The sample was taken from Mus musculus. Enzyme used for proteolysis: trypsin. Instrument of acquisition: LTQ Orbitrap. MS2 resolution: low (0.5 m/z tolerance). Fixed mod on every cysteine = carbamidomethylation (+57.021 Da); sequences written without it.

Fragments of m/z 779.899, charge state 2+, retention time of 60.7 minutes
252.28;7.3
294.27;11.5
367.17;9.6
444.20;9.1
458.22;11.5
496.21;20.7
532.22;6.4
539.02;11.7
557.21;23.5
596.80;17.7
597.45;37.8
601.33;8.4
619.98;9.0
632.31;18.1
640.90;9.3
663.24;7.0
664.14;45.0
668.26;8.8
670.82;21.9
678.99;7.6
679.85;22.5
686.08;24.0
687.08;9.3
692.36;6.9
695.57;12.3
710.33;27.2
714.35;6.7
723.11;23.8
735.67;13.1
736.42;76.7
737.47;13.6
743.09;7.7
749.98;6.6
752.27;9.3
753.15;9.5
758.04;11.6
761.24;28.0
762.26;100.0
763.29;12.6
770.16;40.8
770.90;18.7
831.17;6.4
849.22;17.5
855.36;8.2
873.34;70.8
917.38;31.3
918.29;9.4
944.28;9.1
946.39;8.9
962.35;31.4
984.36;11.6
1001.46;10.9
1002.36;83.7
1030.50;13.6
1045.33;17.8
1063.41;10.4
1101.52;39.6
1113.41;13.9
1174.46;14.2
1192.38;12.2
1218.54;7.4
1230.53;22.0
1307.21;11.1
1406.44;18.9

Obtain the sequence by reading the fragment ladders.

The precursor has m/z 779.899 and charge 2+, which gives a neutral mass of 1557.783 Da.

Reading from the C-terminal end, the y series starts at water plus a proton (19.018):
y ion 252.28: +233.26 = unidentified residues
y ion 367.17: +114.89 = D
y ion 496.21: +129.04 = E
y ion 710.33: +214.12 = a gap that fits D + V, or L/I + T (order open)
y ion 873.34: +163.01 = Y
y ion 1002.36: +129.02 = E
y ion 1101.52: +99.16 = V
y ion 1230.53: +129.01 = E
From the last y ion to the whole peptide (MH+): 328.26 = unidentified residues

The b series goes from the N-terminus, and its starting value is a proton (1.007):
b ion 458.22: +457.21 = unidentified residues
b ion 557.21: +98.99 = V
b ion 849.22: +292.01 = a gap that fits E + Y (order open)
b ion 962.35: +113.13 = L/I
b ion 1063.41: +101.06 = T
b ion 1192.38: +128.97 = E
b ion 1406.44: +214.06 = a gap that fits D + V, or L/I + T (order open)
From the last b ion up to MH+ less water: 134.34 = unidentified residues

Between the cleavages of b 1406.44 and y 252.28, by the precursor mass: 98.92 = V

Partial sequence: (328.26 Da)EVEYLTEDV(134.34 Da). Any L could be I.

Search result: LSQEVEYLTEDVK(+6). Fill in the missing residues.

328.26: LSQ, 328.175 by calculation
134.34: K(+6), 134.115 by calculation
Calculated mass 1557.787 Da; observed 1557.783 Da.

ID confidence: very strong
Fragment ions: 252.28 -> y2, 367.17 -> y3, 458.22 -> b4, 496.21 -> y4, 557.21 -> b5, 668.26 -> b6-H2O, 679.85 -> y11^2, 692.36 -> y6-H2O, 710.33 -> y6, 714.35 -> y12-H2O^2, 770.90 -> p-H2O^2, 831.17 -> b7-H2O, 849.22 -> b7, 855.36 -> y7-H2O, 873.34 -> y7, 944.28 -> b8-H2O, 962.35 -> b8, 984.36 -> y8-H2O, 1002.36 -> y8, 1045.33 -> b9-H2O, 1063.41 -> b9, 1101.52 -> y9, 1174.46 -> b10-H2O, 1192.38 -> b10, 1230.53 -> y10, 1406.44 -> b12